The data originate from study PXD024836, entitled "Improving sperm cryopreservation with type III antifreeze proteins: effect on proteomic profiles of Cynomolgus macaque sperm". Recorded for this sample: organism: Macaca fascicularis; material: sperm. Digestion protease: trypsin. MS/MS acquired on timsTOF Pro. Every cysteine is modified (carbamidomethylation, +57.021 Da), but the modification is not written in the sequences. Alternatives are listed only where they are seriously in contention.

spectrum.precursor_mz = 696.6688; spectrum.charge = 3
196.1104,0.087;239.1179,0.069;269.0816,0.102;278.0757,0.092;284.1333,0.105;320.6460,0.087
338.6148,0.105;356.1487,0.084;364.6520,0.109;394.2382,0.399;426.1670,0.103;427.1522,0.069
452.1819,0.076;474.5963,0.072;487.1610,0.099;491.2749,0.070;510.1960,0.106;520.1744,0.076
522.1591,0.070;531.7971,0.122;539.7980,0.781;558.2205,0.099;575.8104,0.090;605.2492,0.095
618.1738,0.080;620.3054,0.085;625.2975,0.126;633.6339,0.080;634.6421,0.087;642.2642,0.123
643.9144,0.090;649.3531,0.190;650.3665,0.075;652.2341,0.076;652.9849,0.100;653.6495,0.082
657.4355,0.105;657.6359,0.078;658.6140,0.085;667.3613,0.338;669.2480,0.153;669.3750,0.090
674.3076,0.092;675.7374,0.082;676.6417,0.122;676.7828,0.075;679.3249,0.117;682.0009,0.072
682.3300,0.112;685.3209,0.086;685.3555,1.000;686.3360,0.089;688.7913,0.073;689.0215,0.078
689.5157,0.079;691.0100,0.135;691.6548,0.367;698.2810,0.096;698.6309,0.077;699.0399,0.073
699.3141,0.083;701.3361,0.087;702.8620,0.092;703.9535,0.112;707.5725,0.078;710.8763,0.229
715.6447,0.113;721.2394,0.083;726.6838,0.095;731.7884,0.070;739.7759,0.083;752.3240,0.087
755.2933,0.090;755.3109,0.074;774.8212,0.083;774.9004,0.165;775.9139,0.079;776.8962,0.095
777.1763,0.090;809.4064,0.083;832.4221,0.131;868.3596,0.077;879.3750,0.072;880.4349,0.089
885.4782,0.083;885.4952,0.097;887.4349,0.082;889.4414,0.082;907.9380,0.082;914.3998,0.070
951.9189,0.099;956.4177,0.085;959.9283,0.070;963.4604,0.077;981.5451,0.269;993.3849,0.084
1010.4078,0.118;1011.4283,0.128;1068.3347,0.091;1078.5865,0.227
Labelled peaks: 284.13 is a3, 394.24 is int PPAK, 426.17 is b4, 491.27 is y9++, 539.80 is y10++, 667.36 is y13++, 685.36 is y6, 691.01 is p-NH3+++, 710.88 is y14++, 755.31 is b7, 774.90 is y15++, 880.43 is y17-NH3++, 981.55 is y9, 993.38 is b10-NH3, 1010.41 is b10, 1078.59 is y10
Candidate: NT(-h2o)NNNQSPSAPPAKPPSTQR
Est. probability: 0.30
Alternatives: NTNNNQS(-h2o)PSAPPAKPPSTQR (confidence 0.05)
Precursor neutral mass: 2086.985 Da